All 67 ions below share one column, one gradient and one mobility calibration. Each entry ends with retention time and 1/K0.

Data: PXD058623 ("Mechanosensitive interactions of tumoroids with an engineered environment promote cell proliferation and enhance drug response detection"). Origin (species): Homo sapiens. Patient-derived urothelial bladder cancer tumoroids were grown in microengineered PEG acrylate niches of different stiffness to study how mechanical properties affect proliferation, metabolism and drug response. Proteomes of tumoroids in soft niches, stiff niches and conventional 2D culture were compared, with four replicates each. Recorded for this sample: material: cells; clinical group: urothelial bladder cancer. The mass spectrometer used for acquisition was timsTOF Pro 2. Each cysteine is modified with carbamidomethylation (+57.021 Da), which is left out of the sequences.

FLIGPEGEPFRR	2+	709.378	28.8	0.983
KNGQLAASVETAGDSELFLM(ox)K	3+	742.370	29.4	0.979
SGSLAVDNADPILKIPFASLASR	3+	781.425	40.3	0.915
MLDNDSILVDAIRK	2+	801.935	31.8	1.064
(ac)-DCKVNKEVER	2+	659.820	19.0	0.895
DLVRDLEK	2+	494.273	19.3	0.807
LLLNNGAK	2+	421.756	14.3	0.763
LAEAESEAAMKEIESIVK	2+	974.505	37.7	1.224
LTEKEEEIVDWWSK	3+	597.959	33.4	0.841
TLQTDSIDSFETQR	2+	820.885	24.9	1.024
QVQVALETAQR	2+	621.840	16.9	0.890
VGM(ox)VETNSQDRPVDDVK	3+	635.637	11.0	0.848
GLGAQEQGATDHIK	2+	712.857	10.5	0.980
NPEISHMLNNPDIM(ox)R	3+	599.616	23.0	0.843
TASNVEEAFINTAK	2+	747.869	27.3	0.987
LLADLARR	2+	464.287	34.5	0.804
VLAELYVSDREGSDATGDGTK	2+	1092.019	22.1	1.215
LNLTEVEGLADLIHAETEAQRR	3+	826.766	41.2	1.054
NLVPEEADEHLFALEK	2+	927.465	32.2	1.152
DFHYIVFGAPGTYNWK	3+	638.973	37.3	0.904
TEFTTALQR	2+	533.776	19.5	0.816
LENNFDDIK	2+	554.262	19.1	0.855
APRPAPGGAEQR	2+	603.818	5.7	0.881
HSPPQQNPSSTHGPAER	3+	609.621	5.6	0.809
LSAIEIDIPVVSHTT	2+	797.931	37.3	1.022
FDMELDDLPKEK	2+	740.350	28.2	1.014
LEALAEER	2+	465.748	13.9	0.797
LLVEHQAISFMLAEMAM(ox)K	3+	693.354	41.2	0.939
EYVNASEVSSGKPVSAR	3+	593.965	13.7	0.869
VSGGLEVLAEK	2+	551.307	24.5	0.840
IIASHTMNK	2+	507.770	6.1	0.833
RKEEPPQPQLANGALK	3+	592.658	13.5	0.799
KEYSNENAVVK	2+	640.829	7.5	0.910
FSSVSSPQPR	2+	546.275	11.2	0.815
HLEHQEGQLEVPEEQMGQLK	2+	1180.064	21.4	1.237
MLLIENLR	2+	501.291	33.1	0.846
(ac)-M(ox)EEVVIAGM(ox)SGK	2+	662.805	22.8	0.976
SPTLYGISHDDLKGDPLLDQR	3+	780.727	30.0	0.956
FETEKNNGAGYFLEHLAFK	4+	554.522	34.4	0.810
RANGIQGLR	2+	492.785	9.7	0.804
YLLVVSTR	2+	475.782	26.2	0.814
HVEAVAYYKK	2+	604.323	8.8	0.915
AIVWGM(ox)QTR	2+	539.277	19.6	0.819
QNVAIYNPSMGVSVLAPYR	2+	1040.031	36.1	1.166
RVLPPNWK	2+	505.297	15.8	0.800
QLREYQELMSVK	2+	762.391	24.3	1.023
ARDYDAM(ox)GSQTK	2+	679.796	5.4	0.914
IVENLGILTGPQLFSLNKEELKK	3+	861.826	36.2	1.019
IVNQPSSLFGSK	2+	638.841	23.8	0.902
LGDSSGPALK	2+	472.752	11.8	0.776
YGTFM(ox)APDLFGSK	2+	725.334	34.2	0.974
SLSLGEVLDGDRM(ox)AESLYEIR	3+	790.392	36.4	1.009
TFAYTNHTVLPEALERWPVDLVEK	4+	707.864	38.2	0.934
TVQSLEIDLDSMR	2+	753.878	33.9	1.007
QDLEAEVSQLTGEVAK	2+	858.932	36.5	1.076
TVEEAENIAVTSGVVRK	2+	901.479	21.6	1.148
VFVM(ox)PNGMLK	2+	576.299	25.7	0.869
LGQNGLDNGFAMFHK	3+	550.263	29.8	0.827
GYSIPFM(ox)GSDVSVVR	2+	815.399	32.1	1.044
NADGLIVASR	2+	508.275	17.7	0.795
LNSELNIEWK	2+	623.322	30.1	0.896
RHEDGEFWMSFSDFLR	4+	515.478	41.6	0.803
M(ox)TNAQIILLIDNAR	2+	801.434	36.6	1.028
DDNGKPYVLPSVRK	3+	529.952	15.8	0.811
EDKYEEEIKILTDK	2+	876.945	27.6	1.121
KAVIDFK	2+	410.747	14.6	0.757
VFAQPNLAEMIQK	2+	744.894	33.8	1.001